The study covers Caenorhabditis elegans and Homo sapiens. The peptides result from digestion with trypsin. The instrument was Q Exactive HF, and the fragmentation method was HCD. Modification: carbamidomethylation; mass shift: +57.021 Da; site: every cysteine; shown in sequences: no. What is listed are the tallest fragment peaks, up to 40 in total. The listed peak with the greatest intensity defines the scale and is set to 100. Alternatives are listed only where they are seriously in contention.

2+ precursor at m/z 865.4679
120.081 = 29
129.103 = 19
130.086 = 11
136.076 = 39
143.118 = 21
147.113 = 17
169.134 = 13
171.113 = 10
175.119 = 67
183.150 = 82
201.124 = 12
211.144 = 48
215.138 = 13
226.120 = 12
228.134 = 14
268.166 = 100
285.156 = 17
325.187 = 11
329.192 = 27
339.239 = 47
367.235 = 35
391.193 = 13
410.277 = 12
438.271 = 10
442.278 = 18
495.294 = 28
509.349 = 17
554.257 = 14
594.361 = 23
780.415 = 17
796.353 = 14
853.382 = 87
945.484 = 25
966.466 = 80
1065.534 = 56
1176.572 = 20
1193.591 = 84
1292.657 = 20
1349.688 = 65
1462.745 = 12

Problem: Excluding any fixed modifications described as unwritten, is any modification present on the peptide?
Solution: Nope.

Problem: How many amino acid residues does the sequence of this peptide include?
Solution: Residue count: 16.

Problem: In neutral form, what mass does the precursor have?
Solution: 1728.921 Da, where the mass equals 2 times (m/z − 1.00728).

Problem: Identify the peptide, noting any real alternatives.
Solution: GLPLGVQVIGNQYTDR (99%)

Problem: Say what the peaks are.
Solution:
136.076	imm(Y)
143.118	a2
171.113	b2
175.119	y1
183.150	int LP-28
211.144	int LP
228.134	int VQ
268.166	b3
285.156	int GVQ
367.235	int PLGV
391.193	y3
410.277	a5
438.271	b5
495.294	int PLGVQ
554.257	y4
594.361	int PLGVQV
780.415	y14^2+
796.353	y6
853.382	y7
966.466	y8
1065.534	y9
1176.572	y10-17
1193.591	y10
1292.657	y11
1349.688	y12

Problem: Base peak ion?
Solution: mz=268.166; ion=b3; description=the first 3 residues (GLP), charge 1+

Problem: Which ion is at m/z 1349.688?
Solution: That's y12 at m/z 1349.688, in other words the last 12 residues (GVQVIGNQYTDR), charge 1+.

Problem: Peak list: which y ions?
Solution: y1, y3, y4, y6, y7, y8, y9, y10, y11, y12 and y14.

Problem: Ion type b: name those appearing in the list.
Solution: b2, b3 and b5.